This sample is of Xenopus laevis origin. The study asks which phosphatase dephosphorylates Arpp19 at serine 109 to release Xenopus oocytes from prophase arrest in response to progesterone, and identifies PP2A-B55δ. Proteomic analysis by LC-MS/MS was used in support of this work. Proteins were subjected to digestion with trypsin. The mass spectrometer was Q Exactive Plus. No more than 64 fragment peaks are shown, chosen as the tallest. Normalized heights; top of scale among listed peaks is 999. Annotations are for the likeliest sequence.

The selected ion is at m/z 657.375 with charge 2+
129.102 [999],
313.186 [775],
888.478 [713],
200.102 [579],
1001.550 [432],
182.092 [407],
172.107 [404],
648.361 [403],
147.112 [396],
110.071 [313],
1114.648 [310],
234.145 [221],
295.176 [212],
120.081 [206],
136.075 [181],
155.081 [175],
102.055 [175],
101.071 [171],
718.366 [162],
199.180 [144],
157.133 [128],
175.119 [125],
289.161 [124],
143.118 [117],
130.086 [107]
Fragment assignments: 147.112 = y1 | 234.145 = y2 | 718.366 = y6 | 888.478 = y8 | 1001.550 = y9 | 1114.648 = y10 | 200.102 = b2 | 313.186 = b3 | 129.102 = y1-H2O | 130.086 = y1-NH3 | 182.092 = b2-H2O | 295.176 = b3-H2O | 101.071 = a1 | 172.107 = a2 | 648.361 = precursor-H2O²⁺ | 102.055 = imm. E
Peptide: QAILGIQNEISK
Match probability: 99%
Share of listed intensity explained: 81%; Bond coverage: 6 of 11; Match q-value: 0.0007; Order not shown by the fragments: Q1-A2, G5-I6, Q7-I10